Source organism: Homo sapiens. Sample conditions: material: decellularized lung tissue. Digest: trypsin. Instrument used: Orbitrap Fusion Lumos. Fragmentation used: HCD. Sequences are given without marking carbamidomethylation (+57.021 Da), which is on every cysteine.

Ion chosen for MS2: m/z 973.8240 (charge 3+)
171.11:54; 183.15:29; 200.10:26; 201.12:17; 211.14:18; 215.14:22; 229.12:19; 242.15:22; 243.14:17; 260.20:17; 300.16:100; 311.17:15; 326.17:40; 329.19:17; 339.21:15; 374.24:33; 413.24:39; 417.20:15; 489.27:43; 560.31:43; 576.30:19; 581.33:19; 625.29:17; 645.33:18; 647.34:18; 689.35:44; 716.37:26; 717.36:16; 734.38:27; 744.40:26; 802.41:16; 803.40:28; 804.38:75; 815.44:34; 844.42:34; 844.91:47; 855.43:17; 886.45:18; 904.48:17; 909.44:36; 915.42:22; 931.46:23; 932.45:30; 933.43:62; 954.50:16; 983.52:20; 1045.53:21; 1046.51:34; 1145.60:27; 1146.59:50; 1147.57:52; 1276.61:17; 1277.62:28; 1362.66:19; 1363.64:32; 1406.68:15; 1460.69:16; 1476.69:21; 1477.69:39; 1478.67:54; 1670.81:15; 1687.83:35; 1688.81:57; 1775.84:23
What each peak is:
b(3) 300.16
b(2) 171.11
y(10) 1146.59
y(6) 689.35
y(5) 560.31
y(4) 489.27
internal PLD 326.17
y(13) 1477.69
b(4) 413.24
y(15) 1687.83
b(8)-18 815.44
y(15)^2 844.42
y(3) 374.24
y(8) 932.45
internal PL-28 183.15
y(7) 803.40
b(11) 1145.60
b(7) 734.38
internal AQ 200.10
b(7)-18 716.37
y(8)-17 915.42
internal QL 242.15
internal TL 215.14
y(9) 1045.53
y(12) 1362.66
b(5) 576.30
internal VE 229.12
internal PL 211.14
b(6) 647.34
b(9)-18 886.45
internal QLS 329.19
internal EI 243.14
b(9) 904.48
internal LS 201.12
y(2) 260.20
y(15)-17 1670.81
internal QLS-18 311.17
Proposed peptides: {"AVEIYASVAQLSPLDSETLENEAN(+0.98)NIK": "probable", "AVEIYASVAQLSPLDSETLENEANN(+0.98)IK": "outside chance"}
Elemental formula: C126H203N31O48
Error: +3.6 ppm
Share of listed intensity explained: 58%
Cleavages seen: 20 of 26
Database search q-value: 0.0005
Source protein: Laminin subunit gamma-1 (LAMC1, P11047)
Protein positions: 1264-1290
Taxon: Homo sapiens
Observed mass: 2918.450 Da
Stretches of unproven order: A1-V2, V8-A9, Q10-L11, P13-L14, S16-E17, I26-K27